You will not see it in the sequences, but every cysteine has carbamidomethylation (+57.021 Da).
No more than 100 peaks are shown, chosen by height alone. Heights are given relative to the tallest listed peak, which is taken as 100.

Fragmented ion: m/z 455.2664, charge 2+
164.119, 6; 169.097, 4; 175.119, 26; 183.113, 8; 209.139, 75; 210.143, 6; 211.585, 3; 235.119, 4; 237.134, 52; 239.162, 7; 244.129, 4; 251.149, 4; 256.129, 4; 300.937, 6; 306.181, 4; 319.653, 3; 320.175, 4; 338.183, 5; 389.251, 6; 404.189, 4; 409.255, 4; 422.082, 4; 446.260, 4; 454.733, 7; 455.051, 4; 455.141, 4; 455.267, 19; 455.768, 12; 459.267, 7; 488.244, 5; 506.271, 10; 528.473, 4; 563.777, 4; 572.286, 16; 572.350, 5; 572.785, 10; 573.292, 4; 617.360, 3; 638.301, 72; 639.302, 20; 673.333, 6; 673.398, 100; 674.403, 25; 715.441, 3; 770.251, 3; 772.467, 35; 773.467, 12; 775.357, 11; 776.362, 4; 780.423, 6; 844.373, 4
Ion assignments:
m/z 175.119: y1
m/z 459.267: y4
m/z 572.350: y5
m/z 673.398: y6
m/z 772.467: y7
m/z 237.134: b2
m/z 338.183: b3
m/z 320.175: b3-H2O
m/z 209.139: a2
m/z 446.260: parent-H2O++
m/z 455.267: parent++
m/z 210.143: a2 iso1
m/z 455.768: parent++ iso1
m/z 674.403: y6 iso1
m/z 773.467: y7 iso1
Peptide call: HVTLNVAR (prob. 0.98)
PTMs: none | Calculated mass: 908.5192 Da | Precursor mass error: -1.0 ppm | Precursor neutral mass: 908.518 Da | Order taken from the database: N5-A7

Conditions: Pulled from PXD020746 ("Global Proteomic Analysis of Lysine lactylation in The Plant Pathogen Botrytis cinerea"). Recorded for this sample: organism: Botrytis cinerea; strain: B05.10; material: mycelium; genotype: wild type; medium: YEPD; extract: anti-lactyllysine enriched tryptic peptides. Enzyme used for proteolysis: trypsin. Mass spectrometer Q Exactive HF, fragmentation HCD.